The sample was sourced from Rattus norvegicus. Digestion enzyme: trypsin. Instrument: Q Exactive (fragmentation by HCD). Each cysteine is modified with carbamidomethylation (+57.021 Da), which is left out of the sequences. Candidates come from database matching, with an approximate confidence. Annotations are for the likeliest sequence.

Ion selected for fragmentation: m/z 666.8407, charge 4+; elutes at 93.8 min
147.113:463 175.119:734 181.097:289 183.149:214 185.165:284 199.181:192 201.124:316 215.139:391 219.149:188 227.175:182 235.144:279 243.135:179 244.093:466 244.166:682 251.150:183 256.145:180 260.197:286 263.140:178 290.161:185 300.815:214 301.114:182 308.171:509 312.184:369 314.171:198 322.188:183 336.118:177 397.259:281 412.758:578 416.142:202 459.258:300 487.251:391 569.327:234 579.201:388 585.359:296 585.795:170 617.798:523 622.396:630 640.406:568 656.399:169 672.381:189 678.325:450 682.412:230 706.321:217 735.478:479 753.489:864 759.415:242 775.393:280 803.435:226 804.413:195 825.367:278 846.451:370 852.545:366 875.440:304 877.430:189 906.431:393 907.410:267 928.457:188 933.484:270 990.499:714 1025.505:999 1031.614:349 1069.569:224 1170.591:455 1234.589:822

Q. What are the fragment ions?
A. y1 +K (147.11), y2 +L (260.20), y3 +H (397.26), y5 +FQ (672.38), y6 +S (759.42), y7 +S (846.45), y8 +S (933.48), y9 +G (990.50), y11 +PM(+15.99) (1234.59), y11++ (617.80), y15++ (825.37), b6 (640.41), b7 +I (753.49), b8 +V (852.55), y11-CH4SO (1170.59), b6-H2O (622.40), b7-H2O (735.48), internal GDQ (301.11), internal YGD (336.12), internal GDQD (416.14)

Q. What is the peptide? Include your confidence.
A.
1. VKTPTLIVYGDQDPM(+15.99)GSSSFQHLK: very strong

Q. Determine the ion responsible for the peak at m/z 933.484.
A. The signal at m/z 933.484 corresponds to y8, namely the last 8 residues (SSSFQHLK), charge 1+.